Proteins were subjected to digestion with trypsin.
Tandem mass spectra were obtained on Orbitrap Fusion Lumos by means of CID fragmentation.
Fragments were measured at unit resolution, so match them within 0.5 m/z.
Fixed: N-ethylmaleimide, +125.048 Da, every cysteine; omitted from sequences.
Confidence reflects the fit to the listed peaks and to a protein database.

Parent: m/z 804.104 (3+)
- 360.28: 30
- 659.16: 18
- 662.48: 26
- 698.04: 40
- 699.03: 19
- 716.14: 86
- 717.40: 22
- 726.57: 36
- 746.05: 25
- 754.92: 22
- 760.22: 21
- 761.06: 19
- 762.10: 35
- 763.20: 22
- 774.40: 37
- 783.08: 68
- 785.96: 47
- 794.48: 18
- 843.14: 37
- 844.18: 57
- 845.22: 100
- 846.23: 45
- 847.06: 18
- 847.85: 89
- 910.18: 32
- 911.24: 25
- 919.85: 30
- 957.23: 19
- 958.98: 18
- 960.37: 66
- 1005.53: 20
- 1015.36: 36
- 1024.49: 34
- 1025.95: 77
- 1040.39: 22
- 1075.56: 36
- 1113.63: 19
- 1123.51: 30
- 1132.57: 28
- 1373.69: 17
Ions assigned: 360.28 y3, 659.16 y6, 662.48 b12^2, 698.04 b13^2, 716.14 y7, 726.57 b14^2, 774.40 b7 or b15-18^2, 783.08 b15^2, 845.22 y8, 846.23 y8+i, 847.85 b16^2, 919.85 b18^2, 957.23 y18^2, 960.37 b19-18^2, 1005.53 y19^2, 1015.36 y10, 1024.49 b9, 1025.95 b20^2, 1040.39 y20-17^2 or y20-18^2, 1075.56 b21^2, 1113.63 y21^2, 1123.51 b10, 1132.57 b22^2
Best match: ALESPLYHIVSNAGLEGSVIVNK - confident
Modifications: none
Formula: C108H176N28O34
Order not shown by the fragments: A1-L2, E3-S4, L6-I9, S11-N12, V19-I20